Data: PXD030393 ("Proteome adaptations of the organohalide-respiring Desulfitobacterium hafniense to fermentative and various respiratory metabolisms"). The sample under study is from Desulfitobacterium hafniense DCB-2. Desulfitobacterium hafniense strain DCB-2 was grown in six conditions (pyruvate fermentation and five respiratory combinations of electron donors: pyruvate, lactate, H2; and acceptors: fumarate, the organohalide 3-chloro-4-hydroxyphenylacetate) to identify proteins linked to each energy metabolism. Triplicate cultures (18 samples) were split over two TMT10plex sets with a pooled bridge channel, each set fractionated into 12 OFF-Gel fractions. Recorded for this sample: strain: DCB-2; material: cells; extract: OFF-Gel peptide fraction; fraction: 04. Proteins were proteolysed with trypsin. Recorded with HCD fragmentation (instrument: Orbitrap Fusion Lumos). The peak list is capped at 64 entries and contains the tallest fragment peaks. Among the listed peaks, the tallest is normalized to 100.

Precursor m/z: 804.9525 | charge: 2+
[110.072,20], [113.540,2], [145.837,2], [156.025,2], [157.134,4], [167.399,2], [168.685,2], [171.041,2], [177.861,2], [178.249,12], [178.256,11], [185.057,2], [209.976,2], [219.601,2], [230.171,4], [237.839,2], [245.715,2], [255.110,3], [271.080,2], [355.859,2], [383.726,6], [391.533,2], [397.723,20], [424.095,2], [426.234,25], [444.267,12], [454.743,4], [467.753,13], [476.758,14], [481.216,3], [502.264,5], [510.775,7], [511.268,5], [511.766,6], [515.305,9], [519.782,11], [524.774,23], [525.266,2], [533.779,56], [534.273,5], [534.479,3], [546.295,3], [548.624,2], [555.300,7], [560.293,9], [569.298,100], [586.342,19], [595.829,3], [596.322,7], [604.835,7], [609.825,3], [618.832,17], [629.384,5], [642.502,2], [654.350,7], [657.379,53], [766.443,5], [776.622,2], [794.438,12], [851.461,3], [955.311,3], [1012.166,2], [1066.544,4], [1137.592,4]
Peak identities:
mz,ion
569.298,b10++
533.779,b9++
657.379,b5
426.234,b7++
524.774,b9-H2O++
110.072,imm. H
586.342,b4
618.832,b11++
476.758,b8++
467.753,b8-H2O++
794.438,b6
444.267,b2
515.305,b3
560.293,b10-H2O++
654.350,b12++
766.443,a6
629.384,a5
1066.544,b9
230.171,tag ion
1137.592,b10
609.825,b11-H2O++
851.461,b7
525.266,b9-NH3++
Best match: [TMT6plex]-VDAAAHGTNAVAIAV (near certain, 99%)
Share of listed intensity explained: 70% | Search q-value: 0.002 | From protein: Uncharacterized protein (Dhaf_3720, B8FRH6) | Position in protein: 41-55 | Taxon: Desulfitobacterium hafniense | Measured neutral mass: 1607.890 Da | Peptide ends: one end was not made by the enzyme | Residues whose order the peaks leave open: V1-D2, I13-V15